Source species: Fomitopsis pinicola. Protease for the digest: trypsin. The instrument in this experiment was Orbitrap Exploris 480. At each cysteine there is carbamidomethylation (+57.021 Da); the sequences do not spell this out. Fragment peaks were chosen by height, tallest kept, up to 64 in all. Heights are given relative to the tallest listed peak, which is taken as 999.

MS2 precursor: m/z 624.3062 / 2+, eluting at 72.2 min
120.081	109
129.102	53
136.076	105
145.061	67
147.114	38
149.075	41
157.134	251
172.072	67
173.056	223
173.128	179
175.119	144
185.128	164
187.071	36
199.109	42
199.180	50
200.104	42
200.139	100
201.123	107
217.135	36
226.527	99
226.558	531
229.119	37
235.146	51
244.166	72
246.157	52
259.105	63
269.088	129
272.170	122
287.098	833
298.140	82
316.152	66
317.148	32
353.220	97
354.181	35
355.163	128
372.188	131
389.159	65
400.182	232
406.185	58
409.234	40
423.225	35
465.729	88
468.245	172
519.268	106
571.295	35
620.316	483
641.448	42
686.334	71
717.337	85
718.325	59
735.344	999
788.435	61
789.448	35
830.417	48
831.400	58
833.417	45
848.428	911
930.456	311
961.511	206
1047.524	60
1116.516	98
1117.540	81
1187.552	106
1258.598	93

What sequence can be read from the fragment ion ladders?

The 2+ precursor ion, m/z 624.3062, has neutral mass 1246.598 Da.

For the y series, read from the C-terminus and start from water plus a proton (19.018):
y1 175.119: +156.101 = R
y2 246.157: +71.038 = A
y3 406.185: +160.028 = C(+57.02)
y4 519.268: +113.083 = L/I
y5 620.316: +101.048 = T
y6 735.344: +115.028 = D
y7 848.428: +113.084 = L/I
y8 961.511: +113.083 = L/I
Gap between the last y ion and the whole peptide (MH+): 286.09 = a gap, not read here

The b ladder begins at 1.007 (a proton) and is read from the N-terminus:
b2 173.056: +172.049 = tentatively D + G, order unknown
b3 287.098: +114.042 = N
b4 400.182: +113.084 = L/I

These steps get as far as (172.049 Da)NLLDTLCAR, leaving the gaps open. Each L may be isoleucine.

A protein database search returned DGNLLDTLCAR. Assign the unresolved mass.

DG accounts for the 172.049 gap (calc. 172.048).
The whole peptide comes to 1246.598 Da, against 1246.598 measured.

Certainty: 99%
Explained peaks: 145.06 (a_2) | 172.07 (GN internal) | 173.06 (b_2) | 175.12 (y_1) | 201.12 (LD-28 internal) | 229.12 (LD internal) | 246.16 (y_2) | 259.11 (a_3) | 269.09 (b_3-18) | 287.10 (b_3) | 372.19 (a_4) | 389.16 (y_3-17) | 400.18 (b_4) | 406.19 (y_3) | 519.27 (y_4) | 620.32 (y_5) | 717.34 (y_6-18) | 718.33 (y_6-17) | 735.34 (y_6) | 830.42 (y_7-18) | 831.40 (y_7-17) | 848.43 (y_7) | 961.51 (y_8)
Likely interfering peptide: ALIDSIAAGEPFNYHPR [z=3] - 185.13 (b_2) | 272.17 (y_2) | 686.33 (y_5) | 930.46 (y_7) | 1116.52 (y_9) | 1187.55 (y_10) | 1258.60 (y_11)